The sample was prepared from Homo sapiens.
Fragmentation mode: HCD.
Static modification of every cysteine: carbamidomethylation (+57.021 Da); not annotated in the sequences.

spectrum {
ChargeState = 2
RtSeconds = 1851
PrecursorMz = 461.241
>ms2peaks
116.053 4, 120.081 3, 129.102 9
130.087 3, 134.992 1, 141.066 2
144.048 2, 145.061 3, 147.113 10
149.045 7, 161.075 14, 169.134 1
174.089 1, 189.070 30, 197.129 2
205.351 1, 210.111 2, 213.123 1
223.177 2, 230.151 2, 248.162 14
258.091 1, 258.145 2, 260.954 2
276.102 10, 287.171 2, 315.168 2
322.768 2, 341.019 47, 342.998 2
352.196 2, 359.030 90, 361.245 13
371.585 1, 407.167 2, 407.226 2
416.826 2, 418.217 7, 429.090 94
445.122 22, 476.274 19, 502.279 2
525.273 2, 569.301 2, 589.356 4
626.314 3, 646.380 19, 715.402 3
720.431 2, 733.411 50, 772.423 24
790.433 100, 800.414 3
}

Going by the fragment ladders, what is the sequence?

A neutral mass of 920.467 Da follows from the precursor at m/z 461.241 with charge 2+.

y-ion ladder, read starting at the C-terminus, from H2O plus a proton (19.018):
y1 147.113: +128.095 = K
y2 248.162: +101.049 = T
y3 361.245: +113.083 = L/I
y4 476.274: +115.029 = D
y5 589.356: +113.082 = L/I
y6 646.380: +57.024 = G
y7 733.411: +87.031 = S
y8 790.433: +57.022 = G
From the final y ion to the whole peptide (MH+): 131.04 = M

Beginning at a proton (1.007), read the b ions from the N-terminus:
b2 189.070: +188.063 = a gap that could be G + M, or S + T
b3 276.102: +87.032 = S

The spectrum is assigned to MGSGIDLTK, calculated mass 920.464 Da. The ladders do not distinguish L from I.

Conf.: very strong
Ion assignments: 129.102 = y1-H2O, 130.087 = y1-NH3, 145.061 = internal-GS, 147.113 = y1, 161.075 = a2, 189.070 = b2, 230.151 = y2-H2O, 248.162 = y2, 258.091 = b3-H2O, 258.145 = internal-SGI, 276.102 = b3, 315.168 = internal-GSGI, 361.245 = y3, 476.274 = y4, 589.356 = y5, 646.380 = y6, 715.402 = y7-H2O, 733.411 = y7, 772.423 = y8-H2O, 790.433 = y8